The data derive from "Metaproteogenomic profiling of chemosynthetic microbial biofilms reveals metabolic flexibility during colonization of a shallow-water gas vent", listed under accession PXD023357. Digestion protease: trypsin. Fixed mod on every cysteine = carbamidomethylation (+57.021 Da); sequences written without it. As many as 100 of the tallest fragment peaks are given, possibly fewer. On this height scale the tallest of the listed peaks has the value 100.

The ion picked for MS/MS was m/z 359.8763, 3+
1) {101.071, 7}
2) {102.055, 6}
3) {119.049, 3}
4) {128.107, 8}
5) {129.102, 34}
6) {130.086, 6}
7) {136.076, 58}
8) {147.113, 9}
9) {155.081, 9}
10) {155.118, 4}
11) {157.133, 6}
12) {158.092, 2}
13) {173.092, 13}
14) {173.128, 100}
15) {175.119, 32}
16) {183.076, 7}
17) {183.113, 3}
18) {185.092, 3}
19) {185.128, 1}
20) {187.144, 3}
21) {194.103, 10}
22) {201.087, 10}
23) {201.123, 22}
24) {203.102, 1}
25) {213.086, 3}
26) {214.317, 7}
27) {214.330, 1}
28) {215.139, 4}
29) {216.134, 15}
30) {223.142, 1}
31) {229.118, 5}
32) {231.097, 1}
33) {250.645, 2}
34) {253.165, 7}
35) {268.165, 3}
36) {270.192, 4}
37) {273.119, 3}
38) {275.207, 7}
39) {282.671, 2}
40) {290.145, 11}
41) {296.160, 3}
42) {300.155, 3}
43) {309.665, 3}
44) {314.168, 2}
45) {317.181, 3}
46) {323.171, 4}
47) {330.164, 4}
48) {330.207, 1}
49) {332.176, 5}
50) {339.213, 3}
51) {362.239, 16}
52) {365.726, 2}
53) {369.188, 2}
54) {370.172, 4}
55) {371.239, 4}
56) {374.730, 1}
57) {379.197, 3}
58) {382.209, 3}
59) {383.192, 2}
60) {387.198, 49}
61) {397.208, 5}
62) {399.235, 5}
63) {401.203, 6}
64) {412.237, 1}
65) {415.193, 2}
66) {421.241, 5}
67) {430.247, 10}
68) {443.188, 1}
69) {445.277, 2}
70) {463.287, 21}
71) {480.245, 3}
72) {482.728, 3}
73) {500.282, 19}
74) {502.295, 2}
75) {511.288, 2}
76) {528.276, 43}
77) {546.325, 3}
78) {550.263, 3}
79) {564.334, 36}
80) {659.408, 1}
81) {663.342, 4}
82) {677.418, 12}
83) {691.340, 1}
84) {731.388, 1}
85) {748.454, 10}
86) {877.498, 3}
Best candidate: TVEALTTSKK
Confidence: 99%
Elemental formula: C46H84N12O17
Error: -0.6 ppm
Matched intensity: 44%
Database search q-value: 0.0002
Measured neutral mass: 1076.607 Da
Stretches of unproven order: T1-V2
Fragment matches: [(147.113, "y1 +K"), (275.207, "y2 +K"), (362.239, "y3 +S"), (463.287, "y4 +T"), (564.334, "y5 +T"), (282.671, "y5++"), (677.418, "y6 +L"), (339.213, "y6++"), (748.454, "y7 +A"), (374.730, "y7++"), (877.498, "y8 +E"), (201.123, "b2 +TV"), (330.164, "b3 +E"), (401.203, "b4 +A"), (129.102, "y1-H2O"), (130.086, "y1-NH3"), (445.277, "y4-H2O"), (223.142, "y4-H2O++"), (546.325, "y5-H2O"), (659.408, "y6-H2O"), (330.207, "y6-H2O++"), (365.726, "y7-H2O++"), (430.247, "y8-H2O++"), (183.113, "b2-H2O"), (383.192, "b4-H2O"), (173.128, "a2"), (296.160, "internal EAL-H2O"), (300.155, "internal VEA"), (314.168, "internal EAL"), (317.181, "internal TSK"), (102.055, "E immonium")]